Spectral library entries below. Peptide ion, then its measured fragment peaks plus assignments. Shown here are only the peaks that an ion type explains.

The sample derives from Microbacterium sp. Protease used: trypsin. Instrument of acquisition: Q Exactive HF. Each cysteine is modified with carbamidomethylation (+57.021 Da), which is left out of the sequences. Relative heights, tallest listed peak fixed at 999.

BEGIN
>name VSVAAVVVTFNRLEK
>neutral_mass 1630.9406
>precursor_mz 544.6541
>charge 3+
m/z,rel_int,annotation
115.087,104,int. AA-CO
120.081,859,imm. F
129.103,194,y(1)-H2O
130.086,112,y(1)-NH3
143.081,123,int. AA
143.118,522,int. VA-CO
147.113,267,y(1)
159.113,999,a(2)
169.097,246,b(2)-H2O
171.113,539,int. VA
171.149,279,int. VV-CO
173.129,116,int. VT-CO
187.108,687,b(2)
199.143,208,int. VV
201.123,117,int. VT
242.150,852,int. VAA
258.144,454,y(2)-H2O
268.165,282,b(3)-H2O
270.181,223,int. AVV
276.155,47,y(2)
286.176,49,b(3)
329.182,299,int. SVAA
341.218,462,int. VAAV
410.238,174,b(5)-H2O
428.252,162,b(5)
509.306,57,b(6)-H2O
659.381,129,y(5)
806.452,299,y(6)
890.478,138,y(7)-NH3
907.498,774,y(7)
1006.569,947,y(8)
1105.635,717,y(9)
1204.716,153,y(10)
1275.731,85,y(11)
END
Confidence: 0.99

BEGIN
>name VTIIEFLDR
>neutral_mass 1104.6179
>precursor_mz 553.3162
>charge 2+
m/z,rel_int,annotation
86.097,999,imm. L/I
112.087,17,imm. R-NH3
120.081,24,imm. F
158.093,25,y(1)-NH3
173.128,398,a(2)
175.119,342,y(1)
183.113,221,b(2)-H2O
187.145,194,int. TI-CO
199.181,249,int. II-CO
201.123,324,b(2)
215.139,110,int. TI
227.176,95,int. II
243.134,46,int. IE
273.120,52,y(2)-NH3
277.120,22,int. EF
290.147,64,y(2)
296.197,319,b(3)-H2O
314.209,24,b(3)
356.216,16,int. IIE
386.207,18,y(3)-NH3
390.203,46,int. IEF
403.230,57,y(3)
533.272,20,y(4)-NH3
550.299,278,y(4)
661.331,69,y(5)-H2O
679.341,595,y(5)
792.425,727,y(6)
905.510,487,y(7)
1006.553,168,y(8)
END
Confidence: 0.99

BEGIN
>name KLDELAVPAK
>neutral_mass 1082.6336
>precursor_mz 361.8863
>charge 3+
m/z,rel_int,annotation
84.045,42,imm. E-H2O
84.081,294,imm. K-NH3
86.097,999,imm. L/I
101.108,22,a(1)
102.056,32,imm. E
129.102,453,y(1)-H2O
130.087,37,y(1)-NH3
141.103,33,int. PA-CO
147.113,174,y(1)
157.134,132,int. LA-CO
169.097,80,int. PA
185.130,29,int. LA
197.130,43,int. VP
218.150,114,y(2)
315.203,270,y(3)
357.213,29,b(3)
486.258,26,b(4)
END
Confidence: 0.99